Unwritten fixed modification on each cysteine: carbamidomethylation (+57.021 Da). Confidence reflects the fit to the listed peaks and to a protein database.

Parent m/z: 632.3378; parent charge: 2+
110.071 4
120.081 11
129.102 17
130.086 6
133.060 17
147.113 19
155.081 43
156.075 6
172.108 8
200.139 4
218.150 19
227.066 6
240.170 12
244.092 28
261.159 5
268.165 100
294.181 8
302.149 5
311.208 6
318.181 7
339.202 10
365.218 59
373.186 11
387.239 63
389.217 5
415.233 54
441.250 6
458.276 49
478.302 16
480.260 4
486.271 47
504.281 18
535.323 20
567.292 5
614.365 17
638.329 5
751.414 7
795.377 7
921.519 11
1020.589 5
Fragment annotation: y1 at 147.113; y2 at 294.181; y3 at 480.260; y4 at 567.292; y5 at 638.329; y6 at 751.414; y8 at 921.519; y9 at 1020.589; b2 at 244.092; y1-H2O at 129.102; y1-NH3 at 130.086; b2-NH3 at 227.066; imm. F at 120.081
Peptide call: DQVGILASWFK 99%
PTMs: none | Chemical formula: C60H90N14O16 | Precursor mass error: -3.9 ppm | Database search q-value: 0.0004 | Protein: Protein Smaug homolog 2 (Samd4b, Q80XS6) | Position in protein: 5-15 | Species: Mus musculus | Residues the ladder does not order: D1-Q2, G4-I5

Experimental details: This sample is of Mus musculus origin. Enzyme: trypsin. Fragment spectra were generated by HCD and measured on Orbitrap Exploris 480.